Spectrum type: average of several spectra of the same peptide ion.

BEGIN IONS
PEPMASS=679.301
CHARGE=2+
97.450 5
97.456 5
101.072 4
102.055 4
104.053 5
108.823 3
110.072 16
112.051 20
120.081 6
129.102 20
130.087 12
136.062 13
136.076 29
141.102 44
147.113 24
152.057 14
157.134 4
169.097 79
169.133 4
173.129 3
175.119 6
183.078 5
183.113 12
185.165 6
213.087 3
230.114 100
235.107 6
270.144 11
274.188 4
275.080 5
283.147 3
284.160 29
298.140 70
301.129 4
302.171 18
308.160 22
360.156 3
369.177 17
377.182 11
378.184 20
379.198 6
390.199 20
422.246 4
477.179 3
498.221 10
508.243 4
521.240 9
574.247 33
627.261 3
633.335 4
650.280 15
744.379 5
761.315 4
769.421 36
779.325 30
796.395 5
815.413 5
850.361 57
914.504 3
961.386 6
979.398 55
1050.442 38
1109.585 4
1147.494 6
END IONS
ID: Q[Gln->pyro-Glu]VPAEAEEMGGEK (confidence 99%)
Modified residues: cyclisation to pyroglutamate on Q1; Molecular formula: C56H88N14O23S; Calculated mass: 1356.5867 Da; Backbone bonds with an ion: 9 of 12; Protein match: Uncharacterized protein YffS (yffS, P76550); Species: Escherichia coli
Assignments: y1 +K 147.113; y4 +GGE 390.199; y5 +M 521.240; y6 +E 650.280; y7 +E 779.325; y8 +A 850.361; y9 +E 979.398; y10 +A 1050.442; y11 +P 1147.494; y11++ 574.247; b3 +Q[Gln->pyro-Glu]VP 308.160; b4 +A 379.198; b5 +E 508.243; y1-H2O 129.102; y1-NH3 130.087; y7-H2O 761.315; y9-H2O 961.386; a2 183.113; internal-PAE 298.140; internal-PAEA 369.177; internal-PAEAE 498.221; internal-PAEAEE 627.261; Imm-E 102.055; Imm-M 104.053

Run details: Biological source: Escherichia coli. Fragmentation used: HCD.